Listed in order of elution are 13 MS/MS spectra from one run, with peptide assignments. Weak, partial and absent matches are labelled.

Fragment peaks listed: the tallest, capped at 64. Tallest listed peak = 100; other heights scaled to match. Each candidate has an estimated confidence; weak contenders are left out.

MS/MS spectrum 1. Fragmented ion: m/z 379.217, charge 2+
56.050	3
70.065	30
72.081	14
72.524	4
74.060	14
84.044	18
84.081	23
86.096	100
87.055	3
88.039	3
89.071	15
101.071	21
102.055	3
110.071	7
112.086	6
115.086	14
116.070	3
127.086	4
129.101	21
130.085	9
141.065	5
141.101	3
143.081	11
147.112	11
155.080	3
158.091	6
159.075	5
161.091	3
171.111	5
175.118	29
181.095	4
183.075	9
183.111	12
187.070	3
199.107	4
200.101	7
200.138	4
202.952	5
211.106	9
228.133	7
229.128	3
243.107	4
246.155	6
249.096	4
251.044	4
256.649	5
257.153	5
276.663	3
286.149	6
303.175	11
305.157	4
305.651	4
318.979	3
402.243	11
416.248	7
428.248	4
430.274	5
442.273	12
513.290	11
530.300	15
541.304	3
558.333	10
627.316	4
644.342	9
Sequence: AQQALAR
Confidence: 0.65
Alternative assignments: other, 0.35
Fragment assignments: 86.096 is Imm-L/I | 175.118 is y1+ | 101.071 is Imm-Q | 84.044 is Imm-Q-NH3 | 558.333 is y5+ | 183.075 is b2-NH3+ | 200.101 is b2+ | 112.086 is Imm-R-NH3 | 158.091 is y1-NH3+ | 246.155 is y2+ | 430.274 is y4+ | 229.128 is y2-NH3+ | 541.304 is y5-NH3+

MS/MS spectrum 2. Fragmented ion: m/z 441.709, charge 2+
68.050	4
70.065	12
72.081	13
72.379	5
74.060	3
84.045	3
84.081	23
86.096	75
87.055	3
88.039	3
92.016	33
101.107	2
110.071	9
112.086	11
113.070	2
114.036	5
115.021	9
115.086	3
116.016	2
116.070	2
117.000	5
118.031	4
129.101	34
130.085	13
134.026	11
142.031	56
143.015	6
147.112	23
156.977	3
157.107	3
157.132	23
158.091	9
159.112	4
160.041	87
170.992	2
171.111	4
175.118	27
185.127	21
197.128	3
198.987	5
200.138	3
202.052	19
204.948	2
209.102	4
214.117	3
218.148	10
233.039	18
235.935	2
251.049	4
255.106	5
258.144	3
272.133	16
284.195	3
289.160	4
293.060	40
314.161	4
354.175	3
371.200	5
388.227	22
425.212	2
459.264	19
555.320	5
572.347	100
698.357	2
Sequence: no reliable match

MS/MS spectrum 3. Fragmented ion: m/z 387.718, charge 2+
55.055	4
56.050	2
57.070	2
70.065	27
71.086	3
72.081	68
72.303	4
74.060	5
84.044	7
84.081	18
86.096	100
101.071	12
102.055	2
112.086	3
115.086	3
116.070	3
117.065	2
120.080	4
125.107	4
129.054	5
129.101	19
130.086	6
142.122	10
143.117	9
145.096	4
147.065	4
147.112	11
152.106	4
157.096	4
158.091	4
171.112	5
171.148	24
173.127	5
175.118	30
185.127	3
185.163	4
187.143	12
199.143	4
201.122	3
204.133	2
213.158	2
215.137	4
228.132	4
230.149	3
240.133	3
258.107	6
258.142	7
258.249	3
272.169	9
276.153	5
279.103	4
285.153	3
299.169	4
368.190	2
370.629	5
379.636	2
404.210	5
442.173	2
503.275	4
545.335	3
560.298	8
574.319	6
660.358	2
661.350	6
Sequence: LTGVQEK
Confidence: 0.95
Organism: Nitrospira moscoviensis
Fragment assignments: 86.096 is Imm-L/I | 72.081 is Imm-V | 129.101 is y1-H2O+ | 84.081 is Imm-K-NH3 | 187.143 is a2+ | 101.071 is Imm-Q | 147.112 is y1+ | 560.298 is y5+ | 84.044 is Imm-E-H2O | 258.142 is y2-H2O+ | 130.086 is y1-NH3+ | 661.350 is y6+ | 258.107 is QE internal | 276.153 is y2+ | 404.210 is y3+ | 74.060 is Imm-T | 215.137 is b2+ | 157.096 is GV internal | 503.275 is y4+ | 228.132 is VQ internal | 285.153 is GVQ internal | 102.055 is Imm-E

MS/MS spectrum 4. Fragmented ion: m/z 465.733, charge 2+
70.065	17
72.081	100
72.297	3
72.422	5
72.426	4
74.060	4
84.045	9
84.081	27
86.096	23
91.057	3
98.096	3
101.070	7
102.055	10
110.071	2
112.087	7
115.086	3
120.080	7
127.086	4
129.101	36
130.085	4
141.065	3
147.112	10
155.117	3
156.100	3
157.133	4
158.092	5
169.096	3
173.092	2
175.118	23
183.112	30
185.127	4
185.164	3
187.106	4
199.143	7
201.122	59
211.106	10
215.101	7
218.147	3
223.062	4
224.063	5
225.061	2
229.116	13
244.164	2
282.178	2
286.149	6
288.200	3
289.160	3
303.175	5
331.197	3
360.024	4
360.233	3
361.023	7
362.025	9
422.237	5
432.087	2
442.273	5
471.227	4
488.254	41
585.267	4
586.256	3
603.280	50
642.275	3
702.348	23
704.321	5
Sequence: EVVDGQQR
Confidence: 0.90
Organism: Nitrospira moscoviensis
Fragment assignments: 72.081 is Imm-V | 201.122 is a2+ | 603.280 is y5+ | 488.254 is y4+ | 702.348 is y6+ | 175.118 is y1+ | 229.116 is b2+ | 102.055 is a1+ | 211.106 is b2-H2O+ | 84.045 is Imm-E-H2O | 199.143 is VV internal | 101.070 is Imm-Q | 215.101 is VD internal | 112.087 is Imm-R-NH3 | 286.149 is y2-NH3+ | 158.092 is y1-NH3+ | 303.175 is y2+ | 187.106 is VD-CO internal | 585.267 is y5-H2O+ | 471.227 is y4-NH3+ | 586.256 is y5-NH3+

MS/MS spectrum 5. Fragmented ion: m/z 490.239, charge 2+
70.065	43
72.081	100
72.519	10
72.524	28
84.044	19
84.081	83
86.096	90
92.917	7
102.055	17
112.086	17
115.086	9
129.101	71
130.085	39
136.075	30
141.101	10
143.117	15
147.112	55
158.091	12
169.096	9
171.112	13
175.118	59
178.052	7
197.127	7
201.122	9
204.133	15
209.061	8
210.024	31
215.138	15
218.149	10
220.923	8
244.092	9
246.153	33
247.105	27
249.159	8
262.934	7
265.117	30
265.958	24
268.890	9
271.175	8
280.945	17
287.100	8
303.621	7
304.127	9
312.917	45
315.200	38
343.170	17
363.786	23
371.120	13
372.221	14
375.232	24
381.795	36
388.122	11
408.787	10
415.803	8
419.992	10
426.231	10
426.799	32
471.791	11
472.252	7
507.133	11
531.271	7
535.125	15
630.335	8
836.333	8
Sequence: none found

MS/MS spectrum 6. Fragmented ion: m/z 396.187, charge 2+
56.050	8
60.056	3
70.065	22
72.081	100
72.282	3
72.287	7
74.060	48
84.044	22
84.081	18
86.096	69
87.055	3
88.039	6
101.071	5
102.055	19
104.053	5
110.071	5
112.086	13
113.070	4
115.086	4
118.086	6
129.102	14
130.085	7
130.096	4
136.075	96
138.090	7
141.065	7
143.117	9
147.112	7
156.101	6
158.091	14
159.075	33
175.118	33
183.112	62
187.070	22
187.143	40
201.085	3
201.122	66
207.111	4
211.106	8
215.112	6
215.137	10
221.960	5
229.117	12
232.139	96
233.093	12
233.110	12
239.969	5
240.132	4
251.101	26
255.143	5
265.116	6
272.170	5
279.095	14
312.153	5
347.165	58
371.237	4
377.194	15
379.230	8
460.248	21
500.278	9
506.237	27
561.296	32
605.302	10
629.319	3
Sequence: DAVEAMR
Confidence: 0.40
Alternative assignments: other, 0.60
Fragment assignments: 72.081 is Imm-V | 159.075 is a2+ | 175.118 is y1+ | 506.237 is y4+ | 84.044 is Imm-E-H2O | 187.070 is b2+ | 102.055 is Imm-E | 377.194 is y3+ | 158.091 is y1-NH3+ | 112.086 is Imm-R-NH3 | 605.302 is y5+ | 88.039 is a1+ | 104.053 is Imm-M

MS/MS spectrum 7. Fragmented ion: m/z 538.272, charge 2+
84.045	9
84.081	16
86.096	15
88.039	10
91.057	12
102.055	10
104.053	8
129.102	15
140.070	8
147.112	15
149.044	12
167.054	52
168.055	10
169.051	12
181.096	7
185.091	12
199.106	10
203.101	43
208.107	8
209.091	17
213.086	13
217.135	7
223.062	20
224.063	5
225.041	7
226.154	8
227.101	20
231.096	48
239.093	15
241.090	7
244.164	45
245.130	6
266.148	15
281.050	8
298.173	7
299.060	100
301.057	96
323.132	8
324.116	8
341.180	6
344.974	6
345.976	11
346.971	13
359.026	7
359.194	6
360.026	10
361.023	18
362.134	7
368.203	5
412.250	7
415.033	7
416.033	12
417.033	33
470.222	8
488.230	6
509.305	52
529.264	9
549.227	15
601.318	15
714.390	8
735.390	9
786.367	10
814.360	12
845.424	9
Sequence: QPDPEPPAPK
Confidence: 0.90
Organism: Nitrospira moscoviensis
Fragment assignments: 509.305 is y5+ | 244.164 is y2+ | 209.091 is b2-NH3+ | 84.081 is Imm-K-NH3 | 129.102 is y1-H2O+ | 549.227 is b5-H2O+ | 266.148 is PPA internal | 147.112 is y1+ | 814.360 is b8-H2O+ | 102.055 is Imm-E | 88.039 is Imm-D | 529.264 is precursor-H2O++ | 84.045 is Imm-E-H2O | 735.390 is y7+ | 323.132 is b3-H2O+ | 226.154 is y2-H2O+ | 208.107 is b2-H2O+ | 324.116 is b3-NH3+ | 298.173 is y3-NH3+ | 412.250 is y4+ | 359.194 is y7-H2O++ | 368.203 is y7++

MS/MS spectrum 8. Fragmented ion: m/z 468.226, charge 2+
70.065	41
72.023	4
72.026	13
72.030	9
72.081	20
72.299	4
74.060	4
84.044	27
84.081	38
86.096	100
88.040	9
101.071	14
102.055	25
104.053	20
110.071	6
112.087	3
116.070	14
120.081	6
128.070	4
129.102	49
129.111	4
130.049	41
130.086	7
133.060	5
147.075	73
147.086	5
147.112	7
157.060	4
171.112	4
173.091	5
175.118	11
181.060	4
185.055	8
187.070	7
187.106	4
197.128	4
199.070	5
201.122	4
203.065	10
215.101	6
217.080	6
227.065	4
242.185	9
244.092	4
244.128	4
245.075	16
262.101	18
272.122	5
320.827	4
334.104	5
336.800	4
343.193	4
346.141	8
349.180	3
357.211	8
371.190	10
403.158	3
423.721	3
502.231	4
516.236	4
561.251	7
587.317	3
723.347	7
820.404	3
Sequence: LKDVMSDQ
Confidence: 0.55
Alternative assignments: other, 0.45
Fragment assignments: 86.096 is Imm-L/I | 147.075 is y1+ | 130.049 is y1-NH3+ | 84.081 is Imm-K-NH3 | 84.044 is Imm-Q-NH3 | 104.053 is Imm-M | 72.081 is Imm-V | 262.101 is y2+ | 245.075 is y2-NH3+ | 101.071 is Imm-Q | 203.065 is SD internal | 88.040 is Imm-D | 242.185 is b2+ | 357.211 is b3+ | 185.055 is SD-H2O internal | 346.141 is DVM internal | 215.101 is DV internal | 334.104 is MSD internal | 244.092 is y2-H2O+ | 244.128 is KD internal | 343.193 is KDV internal | 187.106 is DV-CO internal | 587.317 is b5+

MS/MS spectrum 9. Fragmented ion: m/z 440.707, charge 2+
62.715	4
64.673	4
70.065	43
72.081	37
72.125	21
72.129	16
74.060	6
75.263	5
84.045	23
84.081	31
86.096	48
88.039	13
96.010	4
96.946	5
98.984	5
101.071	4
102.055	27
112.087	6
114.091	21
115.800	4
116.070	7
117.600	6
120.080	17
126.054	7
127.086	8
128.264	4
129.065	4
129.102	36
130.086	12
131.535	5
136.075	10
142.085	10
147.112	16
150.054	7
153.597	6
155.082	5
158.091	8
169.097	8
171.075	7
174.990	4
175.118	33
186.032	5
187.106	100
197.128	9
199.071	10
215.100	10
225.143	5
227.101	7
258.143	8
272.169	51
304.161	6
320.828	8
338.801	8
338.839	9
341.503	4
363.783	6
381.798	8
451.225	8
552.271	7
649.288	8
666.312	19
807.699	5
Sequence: DVNTFER
Confidence: 0.85
Alternative assignments: other, 0.15
Fragment assignments: 187.106 is a2+ | 72.081 is Imm-V | 175.118 is y1+ | 102.055 is Imm-E | 84.045 is Imm-E-H2O | 666.312 is y5+ | 120.080 is Imm-F | 88.039 is a1+ | 215.100 is b2+ | 451.225 is y3+ | 649.288 is y5-NH3+ | 158.091 is y1-NH3+ | 552.271 is y4+ | 112.087 is Imm-R-NH3 | 74.060 is Imm-T | 304.161 is y2+

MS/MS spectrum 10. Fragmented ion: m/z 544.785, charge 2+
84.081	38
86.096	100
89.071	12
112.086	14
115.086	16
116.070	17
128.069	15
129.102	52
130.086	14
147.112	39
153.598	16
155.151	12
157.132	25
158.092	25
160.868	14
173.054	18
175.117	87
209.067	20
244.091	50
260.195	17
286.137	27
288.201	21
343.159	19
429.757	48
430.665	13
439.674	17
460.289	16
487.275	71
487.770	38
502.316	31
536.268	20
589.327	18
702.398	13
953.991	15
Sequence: none found

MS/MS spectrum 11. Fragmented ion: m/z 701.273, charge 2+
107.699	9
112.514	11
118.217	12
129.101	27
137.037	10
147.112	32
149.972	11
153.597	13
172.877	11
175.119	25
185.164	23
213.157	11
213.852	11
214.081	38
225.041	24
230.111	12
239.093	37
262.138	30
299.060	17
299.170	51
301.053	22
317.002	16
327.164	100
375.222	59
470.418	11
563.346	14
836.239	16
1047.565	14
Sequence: no reliable match

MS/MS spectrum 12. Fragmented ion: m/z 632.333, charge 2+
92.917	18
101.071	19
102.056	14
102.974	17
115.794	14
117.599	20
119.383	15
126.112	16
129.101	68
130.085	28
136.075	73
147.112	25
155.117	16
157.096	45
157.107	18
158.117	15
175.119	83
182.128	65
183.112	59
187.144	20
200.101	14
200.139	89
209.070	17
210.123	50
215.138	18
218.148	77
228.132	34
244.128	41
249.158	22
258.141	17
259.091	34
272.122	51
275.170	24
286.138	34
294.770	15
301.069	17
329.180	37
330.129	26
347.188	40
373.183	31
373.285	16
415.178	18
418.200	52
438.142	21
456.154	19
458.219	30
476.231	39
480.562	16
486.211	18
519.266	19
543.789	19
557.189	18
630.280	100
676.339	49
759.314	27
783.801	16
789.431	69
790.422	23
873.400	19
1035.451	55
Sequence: none found

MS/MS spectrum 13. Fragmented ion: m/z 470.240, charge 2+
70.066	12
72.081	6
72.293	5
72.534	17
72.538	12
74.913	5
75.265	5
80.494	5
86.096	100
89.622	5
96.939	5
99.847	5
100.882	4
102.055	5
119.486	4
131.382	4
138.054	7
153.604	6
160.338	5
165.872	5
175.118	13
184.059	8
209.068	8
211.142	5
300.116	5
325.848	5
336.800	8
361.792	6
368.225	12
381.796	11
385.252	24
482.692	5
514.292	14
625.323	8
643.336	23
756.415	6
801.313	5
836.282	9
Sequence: none found

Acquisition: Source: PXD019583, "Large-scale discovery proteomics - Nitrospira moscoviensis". The sample under study is from Nitrospira moscoviensis. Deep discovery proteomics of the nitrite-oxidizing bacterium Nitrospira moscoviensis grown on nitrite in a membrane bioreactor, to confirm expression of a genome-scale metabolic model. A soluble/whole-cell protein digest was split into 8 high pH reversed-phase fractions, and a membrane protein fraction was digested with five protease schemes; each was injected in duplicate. Sample details: run type: fraction series; strain: M-1; genome: NZ_CP011801.1; material: cells; medium: NOB mineral salts medium with nitrite; setting: membrane bioreactor, steady state; extract: soluble protein fraction, high pH reversed-phase fractionated; fraction: high pH fraction 1. The proteins underwent trypsin digestion. Data acquired on Q Exactive.